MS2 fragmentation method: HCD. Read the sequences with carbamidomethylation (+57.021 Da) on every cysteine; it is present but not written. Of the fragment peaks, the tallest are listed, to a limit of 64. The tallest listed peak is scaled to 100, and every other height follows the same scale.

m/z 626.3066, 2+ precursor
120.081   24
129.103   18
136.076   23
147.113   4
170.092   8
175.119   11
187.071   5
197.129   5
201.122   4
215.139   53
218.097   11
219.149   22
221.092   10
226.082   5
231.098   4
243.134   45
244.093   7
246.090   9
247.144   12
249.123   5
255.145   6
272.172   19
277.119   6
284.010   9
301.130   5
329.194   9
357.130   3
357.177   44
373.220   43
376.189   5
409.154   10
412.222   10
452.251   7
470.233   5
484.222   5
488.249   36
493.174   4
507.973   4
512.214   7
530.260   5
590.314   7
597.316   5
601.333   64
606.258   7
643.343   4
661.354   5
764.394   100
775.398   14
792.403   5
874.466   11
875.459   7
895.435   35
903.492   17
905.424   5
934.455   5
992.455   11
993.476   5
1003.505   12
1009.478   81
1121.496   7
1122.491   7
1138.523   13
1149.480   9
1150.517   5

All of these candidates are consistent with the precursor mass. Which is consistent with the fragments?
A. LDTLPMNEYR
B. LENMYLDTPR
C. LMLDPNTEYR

LENMYLDTPR, choice B. Matched b and y ions by option: 2 for A, 11 for B and 2 for C.

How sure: 0.99
Annotated peaks:
764.394,y6
1009.478,y8
601.333,y5
215.139,a2
243.134,b2
357.177,b3
373.220,y3
488.249,y4
895.435,y7
136.076,immonium Y
272.172,y2
1138.523,y9
218.097,int. NM-CO
992.455,y8-NH3
175.119,y1
409.154,int. NMY
246.090,int. NM
1122.491,y9-NH3 M+1
244.093,int. EN
1121.496,y9-NH3
255.145,y2-NH3
470.233,y4-H2O
226.082,int. EN-H2O